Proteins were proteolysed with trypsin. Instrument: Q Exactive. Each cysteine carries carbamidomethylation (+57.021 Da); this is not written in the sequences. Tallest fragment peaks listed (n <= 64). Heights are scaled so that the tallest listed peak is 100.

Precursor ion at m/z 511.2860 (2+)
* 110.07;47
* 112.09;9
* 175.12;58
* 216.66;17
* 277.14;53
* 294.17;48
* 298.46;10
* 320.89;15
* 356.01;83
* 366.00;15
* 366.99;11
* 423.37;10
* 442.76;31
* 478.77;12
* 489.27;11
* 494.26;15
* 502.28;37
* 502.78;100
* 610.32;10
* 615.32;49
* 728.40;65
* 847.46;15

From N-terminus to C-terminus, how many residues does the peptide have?
It has 9 residues.

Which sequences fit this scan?
HRLPTAGNR - high

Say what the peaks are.
175.12 = y1, 615.32 = y6, 728.40 = y7, 442.76 = y8++, 294.17 = b2, 847.46 = b8, 277.14 = b2-NH3, 502.28 = precursor-H2O++, 502.78 = precursor-NH3++, 110.07 = imm H, 112.09 = imm R-NH3

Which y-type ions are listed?
y1, y6, y7 and y8.

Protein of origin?
Aminoglycoside phospho-transferase (FRAAL5493, Q0REI4), residues 207 to 215.